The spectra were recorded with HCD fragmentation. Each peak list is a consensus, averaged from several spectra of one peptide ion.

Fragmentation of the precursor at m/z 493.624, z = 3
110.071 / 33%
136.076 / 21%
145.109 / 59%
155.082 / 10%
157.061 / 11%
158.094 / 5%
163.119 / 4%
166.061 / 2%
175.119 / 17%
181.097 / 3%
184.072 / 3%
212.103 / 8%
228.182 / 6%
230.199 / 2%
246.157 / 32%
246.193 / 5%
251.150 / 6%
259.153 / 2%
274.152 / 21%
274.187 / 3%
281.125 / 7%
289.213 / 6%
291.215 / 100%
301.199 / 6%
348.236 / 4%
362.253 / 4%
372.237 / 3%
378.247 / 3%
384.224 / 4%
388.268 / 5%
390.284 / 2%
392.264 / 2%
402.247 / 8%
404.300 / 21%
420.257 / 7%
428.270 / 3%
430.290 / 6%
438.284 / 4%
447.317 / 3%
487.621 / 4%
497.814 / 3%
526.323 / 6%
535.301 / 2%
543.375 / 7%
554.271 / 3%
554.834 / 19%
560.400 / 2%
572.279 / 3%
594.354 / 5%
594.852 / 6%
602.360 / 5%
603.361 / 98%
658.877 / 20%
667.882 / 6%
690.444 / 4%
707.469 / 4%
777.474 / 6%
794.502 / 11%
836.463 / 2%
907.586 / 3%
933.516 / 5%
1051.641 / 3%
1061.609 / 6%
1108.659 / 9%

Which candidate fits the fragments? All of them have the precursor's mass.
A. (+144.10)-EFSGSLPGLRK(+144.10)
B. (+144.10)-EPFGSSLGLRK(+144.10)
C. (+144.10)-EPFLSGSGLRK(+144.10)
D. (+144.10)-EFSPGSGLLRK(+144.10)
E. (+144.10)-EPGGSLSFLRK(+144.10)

Candidate E. A count of matched b and y ions gives 5 for A, 7 for B, 7 for C, 5 for D and 14 for E.

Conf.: 99%
Marked peaks: 291.215 y1 | 447.317 y2 | 560.400 y3 | 707.469 y4 | 794.502 y5 | 907.586 y6 | 497.814 y7^2+ | 1051.641 y8 | 526.323 y8^2+ | 1108.659 y9 | 554.834 y9^2+ | 603.361 y10^2+ | 274.152 b1 | 572.279 b5 | 274.187 y1-NH3 | 430.290 y2-NH3 | 543.375 y3-NH3 | 690.444 y4-NH3 | 777.474 y5-NH3 | 594.354 y10-H2O^2+ | 594.852 y10-NH3^2+ | 554.271 b5-H2O | 246.157 a1 | 487.621 prec-H2O^3+ | 155.082 int(PG) | 212.103 int(PGG) | 145.109 whole tag